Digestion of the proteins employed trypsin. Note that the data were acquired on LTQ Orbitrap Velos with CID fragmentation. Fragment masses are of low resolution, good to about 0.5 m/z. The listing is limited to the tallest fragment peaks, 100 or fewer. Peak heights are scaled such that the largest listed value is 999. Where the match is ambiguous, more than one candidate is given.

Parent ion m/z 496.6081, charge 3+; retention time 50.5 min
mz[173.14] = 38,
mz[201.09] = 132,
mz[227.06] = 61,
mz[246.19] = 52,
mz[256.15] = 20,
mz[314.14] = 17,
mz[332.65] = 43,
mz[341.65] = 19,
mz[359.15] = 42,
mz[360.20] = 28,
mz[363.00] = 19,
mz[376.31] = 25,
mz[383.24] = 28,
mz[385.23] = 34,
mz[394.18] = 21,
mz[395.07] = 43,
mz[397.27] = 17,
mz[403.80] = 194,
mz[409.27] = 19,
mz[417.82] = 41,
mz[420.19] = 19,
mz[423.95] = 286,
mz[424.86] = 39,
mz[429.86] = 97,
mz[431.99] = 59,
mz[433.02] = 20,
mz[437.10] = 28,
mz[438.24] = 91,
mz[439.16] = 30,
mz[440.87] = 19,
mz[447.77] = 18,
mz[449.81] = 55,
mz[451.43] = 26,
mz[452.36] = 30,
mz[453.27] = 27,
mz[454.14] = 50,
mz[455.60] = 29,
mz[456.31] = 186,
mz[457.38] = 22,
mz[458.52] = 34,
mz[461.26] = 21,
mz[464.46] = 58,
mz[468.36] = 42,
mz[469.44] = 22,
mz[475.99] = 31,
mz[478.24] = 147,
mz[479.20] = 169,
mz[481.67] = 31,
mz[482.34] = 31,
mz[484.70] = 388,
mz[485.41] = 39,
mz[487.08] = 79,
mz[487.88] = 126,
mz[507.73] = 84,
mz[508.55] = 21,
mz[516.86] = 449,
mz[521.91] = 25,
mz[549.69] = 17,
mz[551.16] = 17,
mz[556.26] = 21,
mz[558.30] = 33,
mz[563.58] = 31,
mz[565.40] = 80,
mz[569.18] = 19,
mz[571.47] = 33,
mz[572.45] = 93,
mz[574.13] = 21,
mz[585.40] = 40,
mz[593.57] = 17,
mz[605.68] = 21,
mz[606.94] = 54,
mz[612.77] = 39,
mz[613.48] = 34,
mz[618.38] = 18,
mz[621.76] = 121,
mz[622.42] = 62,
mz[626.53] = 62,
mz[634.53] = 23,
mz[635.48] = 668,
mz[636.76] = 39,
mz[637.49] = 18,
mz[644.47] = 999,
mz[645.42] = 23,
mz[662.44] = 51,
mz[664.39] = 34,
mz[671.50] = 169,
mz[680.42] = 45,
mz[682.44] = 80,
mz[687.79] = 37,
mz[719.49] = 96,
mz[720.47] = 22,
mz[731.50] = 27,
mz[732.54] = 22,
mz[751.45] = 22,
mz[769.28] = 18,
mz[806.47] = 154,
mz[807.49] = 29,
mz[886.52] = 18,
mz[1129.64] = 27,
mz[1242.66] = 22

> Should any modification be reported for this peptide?
None.

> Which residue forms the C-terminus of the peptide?
Lysine, K.

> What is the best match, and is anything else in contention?
LSPGTPESFNVLVK - 0.99

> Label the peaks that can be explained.
246.19 y2+ +VK
572.45 y5+ +NVL
719.49 y6+ +F
806.47 y7+ +S
403.80 y7++
468.36 y8++ +E
516.86 y9++ +P
644.47 y12++ +PGT
201.09 b2+ +LS
456.31 b5+ +PGT
682.44 b7+ +PE
385.23 b8++ +S
1129.64 b11+ +FNV
565.40 b11++
1242.66 b12+ +L
621.76 b12++
671.50 b13++ +V
635.48 y12-H2O++
438.24 b5-H2O+
664.39 b7-H2O+
751.45 b8-H2O+
173.14 a2+
439.16 b5-H2O+ 13C
457.38 b5+ 13C
720.47 y6+ 13C
807.49 y7+ 13C

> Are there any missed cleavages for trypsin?
None present.

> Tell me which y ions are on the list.
y2, y5, y6, y7, y8, y9 and y12.

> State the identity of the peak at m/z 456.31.
It is b5+ at m/z 456.31: the first 5 residues (LSPGT), charge 1+.